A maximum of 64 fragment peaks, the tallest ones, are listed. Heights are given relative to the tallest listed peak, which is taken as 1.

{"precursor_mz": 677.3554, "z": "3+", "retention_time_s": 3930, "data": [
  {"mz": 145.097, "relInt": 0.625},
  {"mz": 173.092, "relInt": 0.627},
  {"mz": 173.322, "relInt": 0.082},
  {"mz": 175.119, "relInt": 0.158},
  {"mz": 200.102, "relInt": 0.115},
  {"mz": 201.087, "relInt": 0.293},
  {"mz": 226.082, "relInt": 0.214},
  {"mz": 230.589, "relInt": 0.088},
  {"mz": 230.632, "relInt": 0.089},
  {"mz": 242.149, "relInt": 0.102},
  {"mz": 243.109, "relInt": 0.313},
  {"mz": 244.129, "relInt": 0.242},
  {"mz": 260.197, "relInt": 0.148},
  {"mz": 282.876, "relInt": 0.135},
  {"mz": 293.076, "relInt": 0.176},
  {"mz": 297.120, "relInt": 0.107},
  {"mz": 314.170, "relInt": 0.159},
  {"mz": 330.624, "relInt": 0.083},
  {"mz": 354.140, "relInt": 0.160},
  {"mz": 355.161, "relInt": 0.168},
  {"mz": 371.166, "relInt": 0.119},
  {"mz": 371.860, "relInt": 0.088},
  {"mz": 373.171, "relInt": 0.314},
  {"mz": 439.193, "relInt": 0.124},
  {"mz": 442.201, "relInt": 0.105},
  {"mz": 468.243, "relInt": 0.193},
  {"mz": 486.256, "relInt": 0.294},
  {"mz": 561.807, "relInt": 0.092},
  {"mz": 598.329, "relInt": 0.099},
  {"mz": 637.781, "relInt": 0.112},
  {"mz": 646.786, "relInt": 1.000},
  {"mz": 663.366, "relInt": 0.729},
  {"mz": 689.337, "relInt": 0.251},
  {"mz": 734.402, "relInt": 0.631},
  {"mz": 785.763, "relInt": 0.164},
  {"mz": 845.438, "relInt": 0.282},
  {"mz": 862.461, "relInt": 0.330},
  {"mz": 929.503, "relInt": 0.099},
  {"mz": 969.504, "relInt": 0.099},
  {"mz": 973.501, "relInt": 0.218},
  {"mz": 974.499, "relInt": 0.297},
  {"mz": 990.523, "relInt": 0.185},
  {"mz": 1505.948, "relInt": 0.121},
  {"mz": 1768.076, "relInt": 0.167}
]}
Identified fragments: 260.197: y2+ +LK; 663.366: y7+; 734.402: y8+ +A; 862.461: y9+ +Q; 990.523: y10+ +Q; 173.092: b2+ +TA; 244.129: b3+ +A; 373.171: b4+ +E; 486.256: b5+ +L; 969.504: b9+; 845.438: y9-NH3+; 973.501: y10-NH3+; 355.161: b4-H2O+; 468.243: b5-H2O+; 145.097: a2+; 200.102: internal-QA; 201.087: internal-AE; 242.149: internal-LQ; 243.109: internal-QN; 314.170: internal-AEL; 371.166: internal-QNQ; 442.201: internal-QNQA
ID: TAAELLQNQAQQAGGSTTLK
Match confidence: 0.99
Chemical formula: C84H144N26O32; Error: +0.2 ppm; Matched intensity: 62%; Bonds covered: 10 of 19; Protein: NFKB repressing factor (NKRF, A0A671X553); Location: 401-420; Precursor neutral mass: 2029.044 Da

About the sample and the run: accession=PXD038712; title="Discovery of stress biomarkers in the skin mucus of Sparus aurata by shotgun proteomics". The sample originates from Sparus aurata. Sample details: material: skin mucus; treatment: hypoxia. Protease used: trypsin. Recorded on Q Exactive.